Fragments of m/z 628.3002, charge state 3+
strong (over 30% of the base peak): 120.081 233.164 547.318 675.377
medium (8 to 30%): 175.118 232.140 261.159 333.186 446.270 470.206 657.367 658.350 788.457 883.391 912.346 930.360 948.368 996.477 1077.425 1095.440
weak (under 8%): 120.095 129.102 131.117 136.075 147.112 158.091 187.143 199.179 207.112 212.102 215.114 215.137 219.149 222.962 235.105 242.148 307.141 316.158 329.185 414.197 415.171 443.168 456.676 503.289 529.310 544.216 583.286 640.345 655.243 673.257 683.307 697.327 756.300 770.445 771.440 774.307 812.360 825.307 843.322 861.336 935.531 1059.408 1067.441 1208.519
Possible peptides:
* MSSHTETSSFLQTLTGR: 99%
Modifications: none
Monoisotopic mass: 1881.8891 Da
Mass error: -5.5 ppm
Intensity explained: 72%
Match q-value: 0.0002
Source protein: Dedicator of cytokinesis protein 7 (Dock7, Q8R1A4)
Protein's organism: Mus musculus
Measured neutral mass: 1881.879 Da
Explained peaks: 120.081: imm F; 547.318: y5; 675.377: y6; 333.186: y3; 446.270: y4; 930.360: b9-H2O; 175.118: y1; 1077.425: b10-H2O; 658.350: y6-NH3; 657.367: y6-H2O; 788.457: y7; 232.140: y2; 948.368: b9; 1095.440: b10; 329.185: y6-H2O++; 673.257: b6; 316.158: y3-NH3; 774.307: b7; 544.216: b5; 843.322: b8-H2O; 158.091: y1-NH3; 187.143: TL-CO internal; 242.148: LQ internal; 756.300: b7-H2O; 207.112: SF-CO internal; 1208.519: b11; 771.440: y7-NH3; 861.336: b8; 443.168: b4; 215.114: y2-NH3; 215.137: TL internal; 1067.441: a10; 655.243: b6-H2O; 935.531: y8; 770.445: y7-H2O; 235.105: SF internal; 415.171: a4; 529.310: y5-H2O
Another precursor seems to contribute: FLLADNLYC[Carbamidomethyl]K, 2+, precursor 628.82. Ions: 147.112: y1; 261.159: b2; 307.141: y2; 470.206: y3; 583.286: y4; 697.327: y5; 812.360: y6; 883.391: y7; 996.477: y8

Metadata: The sample under study is from Mus musculus. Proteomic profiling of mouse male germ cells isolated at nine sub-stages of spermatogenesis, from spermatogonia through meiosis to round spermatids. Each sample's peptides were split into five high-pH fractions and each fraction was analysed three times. Sample conditions: material: male germ cells; fraction: fraction 4. Digestion protease: trypsin. The spectra come from Q Exactive HF, and fragmentation was by HCD.